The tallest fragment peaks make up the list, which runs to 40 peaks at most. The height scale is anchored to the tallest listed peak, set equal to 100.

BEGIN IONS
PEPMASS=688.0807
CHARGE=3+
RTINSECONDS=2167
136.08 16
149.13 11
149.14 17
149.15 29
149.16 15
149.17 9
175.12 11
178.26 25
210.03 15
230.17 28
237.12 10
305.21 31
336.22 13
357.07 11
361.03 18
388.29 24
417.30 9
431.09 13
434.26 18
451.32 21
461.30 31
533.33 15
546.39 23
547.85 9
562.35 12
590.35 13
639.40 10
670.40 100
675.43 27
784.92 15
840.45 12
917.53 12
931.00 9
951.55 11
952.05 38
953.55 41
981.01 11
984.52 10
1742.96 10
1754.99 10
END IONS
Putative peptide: (tmtpro)-EVLK(tmtpro)SEETSK(tmtpro)
How sure: good
Chemical formula: C72[13C]21H159N15[15N]6O29; Theoretical neutral mass: 2061.2139 Da; Matched intensity: 14%; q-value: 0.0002; Taxon: Mus musculus; Precursor neutral mass: 2061.220 Da; Order taken from the database: L3-K4, S5-E7, T8-S9
Identified fragments: 305.21 is tag ion; 434.26 is b1; 451.32 is y1; 533.33 is b2; 639.40 is y3; 984.52 is y6

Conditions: Species of origin: Mus musculus. Conditions of this sample: material: heart. Peptides were generated by digestion with trypsin. Fragmentation by HCD; spectra measured on Orbitrap Fusion Lumos.